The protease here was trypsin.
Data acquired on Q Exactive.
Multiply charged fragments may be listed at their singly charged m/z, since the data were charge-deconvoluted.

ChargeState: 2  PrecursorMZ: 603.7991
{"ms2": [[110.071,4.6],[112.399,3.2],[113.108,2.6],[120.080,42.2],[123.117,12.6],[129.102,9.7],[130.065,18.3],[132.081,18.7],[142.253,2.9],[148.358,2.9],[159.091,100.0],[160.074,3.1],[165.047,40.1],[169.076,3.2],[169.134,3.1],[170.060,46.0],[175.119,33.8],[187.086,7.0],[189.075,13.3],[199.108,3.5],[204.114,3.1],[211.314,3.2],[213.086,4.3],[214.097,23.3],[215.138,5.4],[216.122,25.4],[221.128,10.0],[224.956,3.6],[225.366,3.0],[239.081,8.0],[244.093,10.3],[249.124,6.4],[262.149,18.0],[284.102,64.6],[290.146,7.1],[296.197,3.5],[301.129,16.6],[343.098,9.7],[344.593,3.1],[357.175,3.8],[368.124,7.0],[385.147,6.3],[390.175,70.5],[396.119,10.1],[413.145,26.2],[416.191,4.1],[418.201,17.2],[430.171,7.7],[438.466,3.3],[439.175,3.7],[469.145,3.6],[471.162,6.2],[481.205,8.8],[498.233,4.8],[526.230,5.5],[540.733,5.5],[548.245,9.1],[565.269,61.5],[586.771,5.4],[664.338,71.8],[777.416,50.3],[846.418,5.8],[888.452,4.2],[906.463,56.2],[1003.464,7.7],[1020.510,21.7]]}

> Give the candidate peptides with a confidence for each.
* WNELVFQDR: 0.99

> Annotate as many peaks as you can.
120.08 -> Imm-F | 159.09 -> Imm-W | 175.12 -> y1 | 244.09 -> internal-NE | 284.10 -> b2-NH3 | 290.15 -> y2 | 301.13 -> b2 | 357.18 -> internal-NEL | 413.15 -> b3-NH3 | 418.20 -> y3 | 430.17 -> b3 | 526.23 -> b4-NH3 | 548.25 -> y4-NH3 | 565.27 -> y4 | 664.34 -> y5 | 777.42 -> y6 | 888.45 -> y7-H2O | 906.46 -> y7 | 1003.46 -> y8-NH3 | 1020.51 -> y8

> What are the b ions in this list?
b2 and b3.

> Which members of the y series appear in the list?
y1, y2, y3, y4, y5, y6, y7 and y8.

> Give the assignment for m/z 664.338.
For m/z 664.338, the assignment is y5: the last 5 residues (VFQDR), charge 1+.